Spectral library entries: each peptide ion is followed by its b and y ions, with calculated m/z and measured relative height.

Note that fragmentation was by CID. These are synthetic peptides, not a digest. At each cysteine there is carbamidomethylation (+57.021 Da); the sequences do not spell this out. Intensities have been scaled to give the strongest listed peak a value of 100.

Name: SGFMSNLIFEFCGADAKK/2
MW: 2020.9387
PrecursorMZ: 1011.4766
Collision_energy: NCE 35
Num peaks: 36
292.1292 2 b3
346.2449 7 y3
423.1697 5 b4
461.2718 7 y4
510.2017 5 b5
513.2397 4 y9++
532.3090 5 y5
586.7739 2 y10++
589.3304 18 y6
624.2446 5 b6
643.3159 5 y11++
699.8579 7 y12++
737.3287 22 b7
749.3610 21 y7
756.8794 6 y13++
800.3954 15 y14++
850.4128 16 b8
865.9156 15 y15++
896.4294 50 y8
938.4238 13 b17++
939.4499 15 y16++
967.9606 25 y17++
997.4811 10 b9
1025.4720 24 y9
1126.5238 11 b10
1172.5405 100 y10
1273.5922 5 b11
1285.6245 52 y11
1398.7086 15 y12
1433.6228 2 b12
1490.6443 3 b13
1512.7516 9 y13
1561.6814 3 b14
1599.7836 6 y14
1676.7084 7 b15
1730.8241 2 y15

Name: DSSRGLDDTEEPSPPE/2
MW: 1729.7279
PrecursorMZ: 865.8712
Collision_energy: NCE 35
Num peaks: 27
245.1132 4 y2
342.1660 84 y3
429.1980 6 y4
446.1994 1 b4
526.2507 44 y5
616.3049 7 b6
651.7759 1 b12++
655.2933 12 y6
695.2919 1 b13++
721.3257 1 y13++
731.3318 9 b7
743.8182 13 b14++
764.8417 2 y14++
784.3359 4 y7
792.3446 16 b15++
808.3577 49 y15++
846.3588 9 b8
885.3836 5 y8
947.4065 6 b9
1000.4106 6 y9
1076.4491 25 b10
1115.4375 5 y10
1205.4917 100 b11
1285.5431 2 y12
1302.5444 3 b12
1389.5764 81 b13
1486.6293 2 b14

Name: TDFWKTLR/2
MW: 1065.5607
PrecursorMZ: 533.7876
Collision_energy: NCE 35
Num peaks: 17
175.1190 8 y1
217.0819 7 b2
288.2030 5 y2
352.2161 5 y5++
364.1503 12 b3
389.2507 29 y3
390.1898 5 b6++
425.7503 100 y6++
446.7318 2 b7++
483.2638 17 y7++
517.3456 45 y4
550.2296 11 b4
678.3246 2 b5
703.4250 35 y5
779.3723 2 b6
850.4934 13 y6
892.4564 3 b7

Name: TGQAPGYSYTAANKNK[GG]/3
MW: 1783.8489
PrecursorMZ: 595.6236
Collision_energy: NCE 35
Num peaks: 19
287.1350 7 b3
358.1721 12 b4
380.2090 1 y6++
430.7329 1 y7++
503.2936 2 y3
555.7805 2 y9++
617.3365 4 y4
665.8229 1 y11++
675.3097 1 b7
688.3737 5 y5
705.8361 4 b14++
714.3493 100 y12++
749.8679 36 y13++
759.4108 3 y6
762.3417 1 b8
813.8972 5 y14++
842.4079 4 y15++
860.4584 2 y7
925.4050 1 b9

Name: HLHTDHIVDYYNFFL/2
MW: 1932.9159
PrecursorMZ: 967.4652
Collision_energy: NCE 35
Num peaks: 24
534.7647 3 b9++
540.2817 2 y4
604.2838 5 b5
616.2964 5 b10++
697.8280 6 b11++
703.3450 8 y5
723.3405 2 y11++
741.3427 4 b6
754.8495 40 b12++
828.3837 100 b13++
854.4268 13 b7
866.4083 6 y6
898.9358 1 y14++
901.9179 96 b14++
953.4952 14 b8
1068.5221 19 b9
1080.5037 2 y8
1231.5854 16 b10
1330.6466 4 y10
1394.6488 16 b11
1508.6917 4 b12
1546.7213 1 y12
1655.7601 1 b13
1683.7802 4 y13

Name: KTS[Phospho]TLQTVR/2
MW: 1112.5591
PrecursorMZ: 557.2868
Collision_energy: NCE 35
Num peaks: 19
175.1190 19 y1
230.1499 27 b2
252.1505 1 y4++
274.1874 12 y2
359.2163 2 y6++
370.1729 2 b6++
375.2350 45 y3
397.1483 9 b3
470.2310 2 b8++
493.2393 11 y8++
503.2936 48 y4
611.2800 9 b5
616.3777 28 y5
717.4254 100 y6
739.3386 18 b6
840.3863 9 b7
884.4237 45 y7
939.4547 17 b8
985.4714 32 y8

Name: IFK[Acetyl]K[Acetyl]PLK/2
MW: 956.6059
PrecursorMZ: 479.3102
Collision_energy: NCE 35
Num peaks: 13
147.1128 3 y1
260.1969 3 y2
261.1598 23 b2
349.7154 11 b5++
357.2496 13 y3
422.7682 36 y6++
431.2653 20 b3
527.3552 27 y4
601.3708 10 b4
697.4607 100 y5
698.4236 36 b5
811.5076 9 b6
844.5291 13 y6

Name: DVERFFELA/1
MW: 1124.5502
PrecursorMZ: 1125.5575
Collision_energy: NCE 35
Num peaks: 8
500.2463 9 b4
647.3148 3 b5
782.4196 33 y6
794.3832 8 b6
911.4622 5 y7
923.4258 50 b7
1010.5306 100 y8
1036.5098 25 b8

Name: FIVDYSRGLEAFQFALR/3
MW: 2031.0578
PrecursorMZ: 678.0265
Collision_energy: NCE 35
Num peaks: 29
261.1598 8 b2
288.2030 3 y2
359.2401 3 y3
360.2282 2 b3
391.2214 2 y6++
475.2551 2 b4
491.2613 1 y8++
506.3085 10 y4
526.2822 2 b9++
590.8035 5 b10++
626.3220 11 b11++
634.3671 11 y5
638.3184 1 b5
654.3646 1 y11++
697.8806 6 y12++
699.8563 6 b12++
763.8856 9 b13++
779.4122 6 y13++
781.4355 8 y6
836.9257 24 y14++
852.4727 5 y7
872.9383 9 b15++
886.4600 100 y15++
929.4803 4 b16++
943.0020 2 y16++
981.5153 4 y8
1051.5571 2 b9
1180.5997 2 b10
1251.6368 2 b11

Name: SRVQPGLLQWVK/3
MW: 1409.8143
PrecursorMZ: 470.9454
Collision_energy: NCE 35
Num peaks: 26
147.1128 6 y1
236.1373 2 b4++
244.1404 3 b2
246.1812 5 y2
280.6632 2 y4++
284.6637 3 b5++
313.1745 33 b6++
337.2052 19 y5++
343.2088 3 b3
369.7165 100 b7++
393.7473 13 y6++
426.2585 70 b8++
432.2605 13 y3
490.2878 16 b9++
560.3191 48 y4
568.3202 2 b5
583.3275 19 b10++
584.3478 3 y10++
625.3416 14 b6
632.8617 70 b11++
673.4032 55 y5
738.4257 16 b7
786.4872 13 y6
843.5087 4 y7
851.5098 1 b8
940.5615 2 y8

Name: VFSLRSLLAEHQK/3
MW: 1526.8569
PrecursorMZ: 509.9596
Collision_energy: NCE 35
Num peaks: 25
147.1128 2 y1
206.6188 1 y3++
247.1441 11 b2
275.1714 2 y2
306.6586 4 y5++
363.2007 3 y6++
402.2423 3 b7++
412.2303 6 y3
419.7427 7 y7++
447.2602 2 b4
458.7844 4 b8++
463.2587 2 y8++
494.3029 2 b9++
541.2729 8 y4
558.8242 2 b10++
597.8513 7 y10++
612.3100 14 y5
627.3537 8 b11++
641.3673 100 y11++
690.3933 2 b6
691.3830 4 b12++
714.9016 37 y12++
725.3940 9 y6
803.4774 3 b7
916.5615 2 b8

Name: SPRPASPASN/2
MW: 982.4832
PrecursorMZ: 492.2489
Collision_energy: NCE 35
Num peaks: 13
220.0928 32 y2
341.1932 19 b3
382.7061 10 b8++
388.1827 93 y4
400.2065 3 y8++
426.2221 64 b9++
448.7329 3 y9++
475.2147 49 y5
509.2831 29 b5
596.3151 100 b6
643.3046 22 y7
764.4050 75 b8
851.4370 54 b9